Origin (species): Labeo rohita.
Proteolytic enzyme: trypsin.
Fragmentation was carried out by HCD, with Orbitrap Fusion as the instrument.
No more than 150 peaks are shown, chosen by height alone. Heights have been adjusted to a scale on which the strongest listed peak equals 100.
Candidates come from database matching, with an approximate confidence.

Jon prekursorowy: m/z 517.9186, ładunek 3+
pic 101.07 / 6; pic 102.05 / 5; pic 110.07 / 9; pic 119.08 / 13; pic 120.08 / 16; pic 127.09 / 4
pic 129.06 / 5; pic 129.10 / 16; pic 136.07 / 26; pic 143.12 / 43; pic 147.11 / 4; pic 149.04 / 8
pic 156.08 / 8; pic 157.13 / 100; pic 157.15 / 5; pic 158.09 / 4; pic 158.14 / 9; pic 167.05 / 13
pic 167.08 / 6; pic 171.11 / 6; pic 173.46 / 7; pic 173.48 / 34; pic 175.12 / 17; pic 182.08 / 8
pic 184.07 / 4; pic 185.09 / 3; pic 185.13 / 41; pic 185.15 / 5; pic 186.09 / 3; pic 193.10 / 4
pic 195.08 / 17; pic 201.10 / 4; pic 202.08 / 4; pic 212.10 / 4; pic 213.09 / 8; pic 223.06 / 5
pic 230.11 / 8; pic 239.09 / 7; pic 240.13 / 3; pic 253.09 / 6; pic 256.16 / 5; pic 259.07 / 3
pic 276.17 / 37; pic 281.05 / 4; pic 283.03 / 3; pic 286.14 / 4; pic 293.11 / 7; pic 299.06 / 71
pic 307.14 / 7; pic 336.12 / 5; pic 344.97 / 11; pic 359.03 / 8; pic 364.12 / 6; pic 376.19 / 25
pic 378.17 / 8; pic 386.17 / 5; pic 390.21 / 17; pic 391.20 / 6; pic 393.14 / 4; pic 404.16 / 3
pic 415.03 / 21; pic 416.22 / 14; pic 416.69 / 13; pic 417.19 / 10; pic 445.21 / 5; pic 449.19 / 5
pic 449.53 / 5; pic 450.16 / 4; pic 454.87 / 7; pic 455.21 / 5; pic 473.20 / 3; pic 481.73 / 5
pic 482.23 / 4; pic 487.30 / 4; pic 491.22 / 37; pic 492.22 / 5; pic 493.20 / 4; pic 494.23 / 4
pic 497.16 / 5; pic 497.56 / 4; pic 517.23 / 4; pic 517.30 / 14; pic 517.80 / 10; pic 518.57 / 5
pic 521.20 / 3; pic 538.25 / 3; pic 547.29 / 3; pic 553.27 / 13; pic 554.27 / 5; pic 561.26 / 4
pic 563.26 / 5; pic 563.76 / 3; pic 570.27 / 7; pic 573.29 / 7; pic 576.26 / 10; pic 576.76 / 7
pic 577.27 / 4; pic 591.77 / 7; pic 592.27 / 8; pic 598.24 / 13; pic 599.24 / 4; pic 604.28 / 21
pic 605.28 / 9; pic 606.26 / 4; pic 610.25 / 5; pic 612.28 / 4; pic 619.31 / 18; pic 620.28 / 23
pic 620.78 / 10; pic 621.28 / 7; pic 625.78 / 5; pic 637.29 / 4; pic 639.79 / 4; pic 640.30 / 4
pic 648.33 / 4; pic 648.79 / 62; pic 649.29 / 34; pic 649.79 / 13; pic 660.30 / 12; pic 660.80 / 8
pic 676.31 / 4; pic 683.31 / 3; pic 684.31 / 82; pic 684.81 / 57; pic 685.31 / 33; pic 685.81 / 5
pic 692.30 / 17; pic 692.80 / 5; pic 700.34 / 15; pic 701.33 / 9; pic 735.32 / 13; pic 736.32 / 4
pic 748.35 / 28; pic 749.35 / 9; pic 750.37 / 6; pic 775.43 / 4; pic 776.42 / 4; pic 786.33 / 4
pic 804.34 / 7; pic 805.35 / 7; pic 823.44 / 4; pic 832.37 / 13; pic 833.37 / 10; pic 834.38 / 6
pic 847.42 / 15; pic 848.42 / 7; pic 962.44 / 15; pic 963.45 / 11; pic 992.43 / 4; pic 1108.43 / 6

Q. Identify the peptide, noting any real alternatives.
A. ALAGGGYDVEKN[+0.9840]NSR
P(correct): 98%

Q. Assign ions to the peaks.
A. 157.13 -> a2, 684.31 -> y13²⁺, 648.79 -> y12²⁺, 684.81 -> y13²⁺ isotope, 185.13 -> b2, 491.22 -> y4, 649.29 -> y12²⁺ isotope, 685.31 -> y13²⁺ 2nd isotope, 748.35 -> y6, 136.07 -> immonium Y, 376.19 -> y3, 620.28 -> y11²⁺, 619.31 -> y5, 175.12 -> y1, 847.42 -> y7, 962.44 -> y8, 649.79 -> y12²⁺ 2nd isotope, 963.45 -> y8 isotope, 620.78 -> y11²⁺ isotope, 158.14 -> a2 isotope, 749.35 -> y6 isotope, 592.27 -> y10²⁺ isotope, 591.77 -> y10²⁺, 848.42 -> y7 isotope, 621.28 -> y11²⁺ 2nd isotope, 685.81 -> y13²⁺ 3rd isotope, 481.73 -> y8²⁺, 492.22 -> y4 isotope, 256.16 -> b3, 102.05 -> immonium E, 336.12 -> internal GYD, 158.09 -> y1-NH3, 639.79 -> y12-H2O²⁺, 393.14 -> internal GGYD, 482.23 -> y8²⁺ isotope, 186.09 -> internal AGG, 473.20 -> y4-H2O